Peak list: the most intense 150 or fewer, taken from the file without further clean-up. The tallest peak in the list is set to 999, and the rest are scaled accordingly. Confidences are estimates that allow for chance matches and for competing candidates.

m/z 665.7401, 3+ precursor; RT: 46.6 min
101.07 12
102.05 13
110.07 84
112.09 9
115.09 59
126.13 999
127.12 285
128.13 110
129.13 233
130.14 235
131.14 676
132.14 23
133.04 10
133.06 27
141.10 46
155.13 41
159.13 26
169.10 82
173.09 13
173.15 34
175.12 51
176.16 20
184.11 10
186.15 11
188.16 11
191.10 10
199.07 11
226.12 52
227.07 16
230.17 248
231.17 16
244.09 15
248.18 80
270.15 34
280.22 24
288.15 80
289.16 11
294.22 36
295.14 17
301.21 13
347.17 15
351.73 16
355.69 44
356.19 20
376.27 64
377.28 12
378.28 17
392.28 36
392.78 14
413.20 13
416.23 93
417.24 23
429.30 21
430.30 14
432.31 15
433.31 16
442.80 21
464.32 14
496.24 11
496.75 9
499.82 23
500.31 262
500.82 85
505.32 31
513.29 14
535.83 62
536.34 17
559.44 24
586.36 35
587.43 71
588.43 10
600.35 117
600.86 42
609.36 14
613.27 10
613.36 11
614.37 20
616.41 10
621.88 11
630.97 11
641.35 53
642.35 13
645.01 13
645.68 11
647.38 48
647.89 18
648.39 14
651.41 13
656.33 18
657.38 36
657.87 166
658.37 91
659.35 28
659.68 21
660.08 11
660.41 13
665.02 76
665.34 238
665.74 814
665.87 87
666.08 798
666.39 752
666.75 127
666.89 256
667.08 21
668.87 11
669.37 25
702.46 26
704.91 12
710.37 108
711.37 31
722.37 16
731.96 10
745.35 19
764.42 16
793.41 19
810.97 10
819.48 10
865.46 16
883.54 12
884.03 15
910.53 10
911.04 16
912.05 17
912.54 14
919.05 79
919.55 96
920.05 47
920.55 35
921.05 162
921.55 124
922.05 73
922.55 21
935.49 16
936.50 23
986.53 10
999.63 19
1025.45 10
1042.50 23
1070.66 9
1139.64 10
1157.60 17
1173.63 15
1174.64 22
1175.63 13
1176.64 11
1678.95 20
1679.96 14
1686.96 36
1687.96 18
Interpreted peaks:
376.27	y1+
505.32	y2+
764.42	y4+
865.46	y5+
936.50	y6+
647.38	y7++
704.91	y8++
587.43	b1+
294.22	b1++
702.46	b2+
351.73	b2++
616.41	b5++
559.44	a1+
660.08	prec-NH3+++
665.74	prec+++
102.05	immonium E
133.04	immonium C(cam)
230.17	tag ion
126.13	reporter ion
127.12	reporter ion
128.13	reporter ion
129.13	reporter ion
130.14	reporter ion
131.14	reporter ion
132.14	reporter ion M+1
231.17	tag ion M+1
377.28	y1+ M+1
588.43	b1+ M+1
647.89	y7++ M+1
648.39	y7++ M+2
660.41	prec-NH3+++ M+1
666.08	prec+++ M+1
Leading candidate: (tmt)-K(tmt)DK(tmt)ATC(cam)VEK(tmt)
Confidence in the match: 90%
Modifications: a TMT 6/10/11-plex tag on the N-terminus, a TMT 6/10/11-plex tag on K1, a TMT 6/10/11-plex tag on K3, carbamidomethylation on C6 and a TMT 6/10/11-plex tag on K9
Calculated monoisotopic mass: 1994.2006 Da
Intensity explained: 48%
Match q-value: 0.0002
Protein: Serotransferrin (TF, Q29443)
Protein positions: 617-625
Precursor neutral mass: 1994.198 Da
Order taken from the database: C6-V7

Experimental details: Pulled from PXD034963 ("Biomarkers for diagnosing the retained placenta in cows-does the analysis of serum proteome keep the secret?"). Biological source: Bos taurus. Recorded for this sample: material: serum; time: 12-24 h after calving; mixed groups: retained placenta and physiologic puerperium samples plus pooled internal standard. The digestion used trypsin. MS/MS acquired on Q Exactive.